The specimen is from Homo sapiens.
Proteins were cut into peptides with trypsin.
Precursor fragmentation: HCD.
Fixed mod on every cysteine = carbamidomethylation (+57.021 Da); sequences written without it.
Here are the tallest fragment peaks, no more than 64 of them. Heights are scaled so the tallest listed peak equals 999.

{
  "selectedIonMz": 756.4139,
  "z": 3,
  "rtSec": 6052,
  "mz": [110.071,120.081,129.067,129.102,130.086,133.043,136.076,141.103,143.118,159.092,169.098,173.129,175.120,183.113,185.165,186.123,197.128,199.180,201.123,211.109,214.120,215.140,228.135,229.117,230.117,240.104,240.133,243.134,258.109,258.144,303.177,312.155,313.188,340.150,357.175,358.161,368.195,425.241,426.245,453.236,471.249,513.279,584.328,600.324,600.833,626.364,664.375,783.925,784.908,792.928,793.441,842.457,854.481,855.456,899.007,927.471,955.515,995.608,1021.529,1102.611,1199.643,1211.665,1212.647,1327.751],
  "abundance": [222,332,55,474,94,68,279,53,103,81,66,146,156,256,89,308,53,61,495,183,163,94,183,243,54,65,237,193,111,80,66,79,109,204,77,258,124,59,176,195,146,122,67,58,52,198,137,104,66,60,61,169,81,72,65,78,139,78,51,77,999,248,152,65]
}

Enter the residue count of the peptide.
Residues: 20.

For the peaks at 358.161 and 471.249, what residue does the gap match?
A gap of 113.088 fits leucine or isoleucine (L/I), residue mass 113.084.

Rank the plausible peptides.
{"EVELIVQEKPFTVEISPGPR": "99%"}

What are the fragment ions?
* 120.081 = Imm-F
* 175.120 = y1
* 201.123 = a2
* 211.109 = b2-H2O
* 215.140 = int EL-CO
* 228.135 = int VQ
* 229.117 = b2
* 240.133 = int EK-H2O
* 243.134 = int EL
* 258.109 = int QE
* 258.144 = int EK
* 340.150 = b3-H2O
* 357.175 = int VQE
* 358.161 = b3
* 426.245 = y4
* 453.236 = b4-H2O
* 471.249 = b4
* 513.279 = y5
* 584.328 = b5
* 600.324 = y11(2+)
* 626.364 = y6
* 664.375 = y12(2+)
* 783.925 = y14-H2O(2+)
* 792.928 = y14(2+)
* 793.441 = b7-H2O
* 842.457 = y15(2+)
* 854.481 = y8
* 899.007 = y16(2+)
* 955.515 = y9
* 1102.611 = y10
* 1199.643 = y11
* 1327.751 = y12

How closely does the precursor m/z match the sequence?
The expected m/z is 756.4142, making the error -0.5 ppm.